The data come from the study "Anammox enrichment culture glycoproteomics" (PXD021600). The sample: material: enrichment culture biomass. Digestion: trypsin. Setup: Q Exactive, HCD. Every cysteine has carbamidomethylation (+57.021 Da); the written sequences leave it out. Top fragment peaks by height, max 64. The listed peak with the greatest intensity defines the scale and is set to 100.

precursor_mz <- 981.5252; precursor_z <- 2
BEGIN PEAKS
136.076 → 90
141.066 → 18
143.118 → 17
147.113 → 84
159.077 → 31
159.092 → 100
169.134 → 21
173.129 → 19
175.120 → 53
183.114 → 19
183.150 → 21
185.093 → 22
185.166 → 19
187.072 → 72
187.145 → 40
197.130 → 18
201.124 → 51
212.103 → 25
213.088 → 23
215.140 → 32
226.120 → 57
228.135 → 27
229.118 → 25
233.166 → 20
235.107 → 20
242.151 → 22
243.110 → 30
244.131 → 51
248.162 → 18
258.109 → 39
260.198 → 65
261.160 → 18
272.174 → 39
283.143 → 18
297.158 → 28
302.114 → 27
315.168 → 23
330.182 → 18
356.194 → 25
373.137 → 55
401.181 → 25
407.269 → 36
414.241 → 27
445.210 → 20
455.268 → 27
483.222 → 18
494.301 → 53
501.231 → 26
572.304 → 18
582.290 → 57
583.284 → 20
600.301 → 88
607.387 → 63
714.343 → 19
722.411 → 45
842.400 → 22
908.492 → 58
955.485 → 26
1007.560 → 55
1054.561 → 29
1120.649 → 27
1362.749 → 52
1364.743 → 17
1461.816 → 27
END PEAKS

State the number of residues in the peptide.
A total of 17 residues.

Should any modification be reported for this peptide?
No, none to report.

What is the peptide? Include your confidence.
ADADKVNQIVWDLSFLK
Probability correct: 99%
Other contenders: none

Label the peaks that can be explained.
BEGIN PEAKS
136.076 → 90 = n/a
141.066 → 18 = n/a
143.118 → 17 = n/a
147.113 → 84 = y(1)
159.077 → 31 = a(2)
159.092 → 100 = imm W
169.134 → 21 = n/a
173.129 → 19 = LS-CO internal
175.120 → 53 = n/a
183.114 → 19 = LS-H2O internal
183.150 → 21 = n/a
185.093 → 22 = n/a
185.166 → 19 = n/a
187.072 → 72 = b(2)
187.145 → 40 = n/a
197.130 → 18 = n/a
201.124 → 51 = LS internal
212.103 → 25 = n/a
213.088 → 23 = n/a
215.140 → 32 = n/a
226.120 → 57 = n/a
228.135 → 27 = n/a
229.118 → 25 = DL internal
233.166 → 20 = FL-CO internal
235.107 → 20 = SF internal
242.151 → 22 = QI internal
243.110 → 30 = NQ internal
244.131 → 51 = DK internal
248.162 → 18 = n/a
258.109 → 39 = b(3)
260.198 → 65 = y(2)
261.160 → 18 = FL internal
272.174 → 39 = n/a
283.143 → 18 = n/a
297.158 → 28 = n/a
302.114 → 27 = WD internal
315.168 → 23 = ADK internal
330.182 → 18 = n/a
356.194 → 25 = NQI internal
373.137 → 55 = b(4)
401.181 → 25 = VWD internal
407.269 → 36 = y(3)
414.241 → 27 = n/a
445.210 → 20 = n/a
455.268 → 27 = n/a
483.222 → 18 = b(5)-H2O
494.301 → 53 = y(4)
501.231 → 26 = b(5)
572.304 → 18 = a(6)
582.290 → 57 = b(6)-H2O
583.284 → 20 = n/a
600.301 → 88 = b(6)
607.387 → 63 = y(5)
714.343 → 19 = b(7)
722.411 → 45 = y(6)
842.400 → 22 = b(8)
908.492 → 58 = y(7)
955.485 → 26 = b(9)
1007.560 → 55 = y(8)
1054.561 → 29 = b(10)
1120.649 → 27 = y(9)
1362.749 → 52 = y(11)
1364.743 → 17 = n/a
1461.816 → 27 = y(12)
END PEAKS

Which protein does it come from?
DUF4340 domain-containing protein (KsCSTR_20450, Q1Q2S8, Kuenenia stuttgartiensis), residues 516 to 532 (shared; other genes: 1).